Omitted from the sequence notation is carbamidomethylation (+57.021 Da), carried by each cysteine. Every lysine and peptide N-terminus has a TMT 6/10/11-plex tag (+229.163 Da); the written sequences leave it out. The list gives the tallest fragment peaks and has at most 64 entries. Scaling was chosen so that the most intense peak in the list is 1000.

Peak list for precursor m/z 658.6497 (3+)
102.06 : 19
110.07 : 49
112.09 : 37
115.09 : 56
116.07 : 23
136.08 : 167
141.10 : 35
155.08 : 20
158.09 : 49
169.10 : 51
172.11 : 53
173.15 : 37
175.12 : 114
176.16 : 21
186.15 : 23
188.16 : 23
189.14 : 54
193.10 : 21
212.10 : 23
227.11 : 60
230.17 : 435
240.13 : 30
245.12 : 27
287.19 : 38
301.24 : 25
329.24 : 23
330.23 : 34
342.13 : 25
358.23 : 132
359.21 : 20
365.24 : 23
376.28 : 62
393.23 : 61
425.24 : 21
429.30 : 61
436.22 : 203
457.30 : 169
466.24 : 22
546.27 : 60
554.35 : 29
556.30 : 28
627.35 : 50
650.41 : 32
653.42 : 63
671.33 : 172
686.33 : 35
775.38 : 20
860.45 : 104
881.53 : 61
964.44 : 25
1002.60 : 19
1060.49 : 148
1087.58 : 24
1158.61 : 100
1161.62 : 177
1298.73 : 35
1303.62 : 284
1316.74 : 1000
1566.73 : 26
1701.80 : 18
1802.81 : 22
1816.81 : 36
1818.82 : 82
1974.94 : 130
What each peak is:
112.09: imm. R-NH3
136.08: imm. Y
172.11: y1-NH3+
189.14: y1+
212.10: int PGG
230.17: whole tag
365.24: a1+
393.23: b1+
466.24: y4+
556.30: b2+
671.33: b3+
686.33: y6+
1060.49: y10+
1303.62: y12+
Candidate peptides:
1. YYDSRPGGYGYGYGR[+14.0157] (85%)
2. something else (15%)
Bond coverage: 7 of 14; Neutral mass: 1972.927 Da

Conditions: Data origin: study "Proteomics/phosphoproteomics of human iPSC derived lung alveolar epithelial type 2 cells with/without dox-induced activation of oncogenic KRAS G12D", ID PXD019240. Sample: Homo sapiens. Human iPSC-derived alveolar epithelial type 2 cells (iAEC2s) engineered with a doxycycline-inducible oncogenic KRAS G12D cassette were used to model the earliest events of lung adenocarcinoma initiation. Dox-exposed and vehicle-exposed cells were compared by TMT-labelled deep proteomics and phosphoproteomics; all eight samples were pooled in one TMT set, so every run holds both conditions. Experimental condition: strain: iPSC line with NKX2-1 GFP and SFTPC tdTomato reporters; material: iPSC-derived alveolar epithelial type 2 cells; genotype: doxycycline-inducible KRAS G12D in AAVS1; extract: whole proteome; tmt mix: doxycycline vs vehicle. Digested with trypsin. The instrument used was Q Exactive HF-X. The peak lists were processed by MaxQuant, which moves fragments of known charge to their 1+ m/z.